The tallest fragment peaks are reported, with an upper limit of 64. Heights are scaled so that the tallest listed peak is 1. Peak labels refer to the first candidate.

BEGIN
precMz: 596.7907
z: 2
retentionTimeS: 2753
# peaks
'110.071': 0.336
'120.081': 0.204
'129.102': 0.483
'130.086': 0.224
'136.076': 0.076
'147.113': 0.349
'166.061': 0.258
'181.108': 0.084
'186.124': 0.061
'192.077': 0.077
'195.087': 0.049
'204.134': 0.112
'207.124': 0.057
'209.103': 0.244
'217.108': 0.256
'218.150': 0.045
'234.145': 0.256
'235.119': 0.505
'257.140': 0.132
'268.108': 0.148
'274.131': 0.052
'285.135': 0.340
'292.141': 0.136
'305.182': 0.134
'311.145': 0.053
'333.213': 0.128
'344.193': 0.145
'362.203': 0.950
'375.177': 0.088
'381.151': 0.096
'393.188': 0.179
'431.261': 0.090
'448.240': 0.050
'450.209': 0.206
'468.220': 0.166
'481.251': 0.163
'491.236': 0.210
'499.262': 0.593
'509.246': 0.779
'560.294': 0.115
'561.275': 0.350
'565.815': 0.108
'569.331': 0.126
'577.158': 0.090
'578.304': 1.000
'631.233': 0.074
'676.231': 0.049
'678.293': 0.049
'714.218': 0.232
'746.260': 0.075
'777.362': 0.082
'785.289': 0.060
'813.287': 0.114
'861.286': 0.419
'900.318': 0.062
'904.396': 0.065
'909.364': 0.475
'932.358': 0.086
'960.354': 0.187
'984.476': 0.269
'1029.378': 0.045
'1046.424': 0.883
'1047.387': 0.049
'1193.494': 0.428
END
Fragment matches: 147.113 = y_1 +K, 218.150 = y_2 +A, 984.476 = y_9, 561.275 = y_10^2 +H, 209.103 = b_2 +AH, 904.396 = b_8, 129.102 = y_1-H2O, 130.086 = y_1-NH3, 181.108 = a_2, 110.071 = imm(H), 120.081 = imm(F)
Possible identities:
- AHGTQFFDAAK (confidence 75%)
- another sequence or form (confidence 25%)

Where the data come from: Digestion enzyme: trypsin. Instrument of acquisition: Orbitrap Exploris 480.